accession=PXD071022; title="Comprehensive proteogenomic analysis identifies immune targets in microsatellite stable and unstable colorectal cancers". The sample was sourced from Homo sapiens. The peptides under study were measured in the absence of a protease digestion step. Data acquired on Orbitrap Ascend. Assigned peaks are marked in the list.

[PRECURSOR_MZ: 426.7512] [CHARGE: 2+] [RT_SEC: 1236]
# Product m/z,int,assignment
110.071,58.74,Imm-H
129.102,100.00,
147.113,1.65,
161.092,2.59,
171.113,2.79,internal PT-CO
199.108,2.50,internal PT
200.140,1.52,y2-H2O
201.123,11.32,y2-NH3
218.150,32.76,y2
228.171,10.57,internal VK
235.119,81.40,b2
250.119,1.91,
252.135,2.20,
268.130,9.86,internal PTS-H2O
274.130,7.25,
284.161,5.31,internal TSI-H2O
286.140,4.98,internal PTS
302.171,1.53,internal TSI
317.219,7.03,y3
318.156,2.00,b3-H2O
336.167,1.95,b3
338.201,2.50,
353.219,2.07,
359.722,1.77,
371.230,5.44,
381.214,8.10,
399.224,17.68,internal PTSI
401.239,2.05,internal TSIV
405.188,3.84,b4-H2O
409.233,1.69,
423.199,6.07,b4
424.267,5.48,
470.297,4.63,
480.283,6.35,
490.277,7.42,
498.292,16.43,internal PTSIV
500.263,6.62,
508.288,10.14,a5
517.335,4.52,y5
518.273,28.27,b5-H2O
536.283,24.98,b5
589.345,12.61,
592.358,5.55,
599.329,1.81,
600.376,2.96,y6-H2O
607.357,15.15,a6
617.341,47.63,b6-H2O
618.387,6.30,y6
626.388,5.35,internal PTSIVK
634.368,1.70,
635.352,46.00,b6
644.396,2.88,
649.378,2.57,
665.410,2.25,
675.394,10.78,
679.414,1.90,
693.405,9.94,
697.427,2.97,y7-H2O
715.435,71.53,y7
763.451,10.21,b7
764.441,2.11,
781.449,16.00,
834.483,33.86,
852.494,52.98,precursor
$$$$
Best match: HPTSIVKA (confidence 0.99)
Modifications: none | Formula: C38H65N11O11 | Intensity explained: 69% | Bonds covered: 7 of 7 | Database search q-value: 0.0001 | From protein: Ubiquitin carboxyl-terminal hydrolase 33 (USP33, Q8TEY7) | Protein positions: 523-530 | Species: Homo sapiens | Neutral mass: 851.488 Da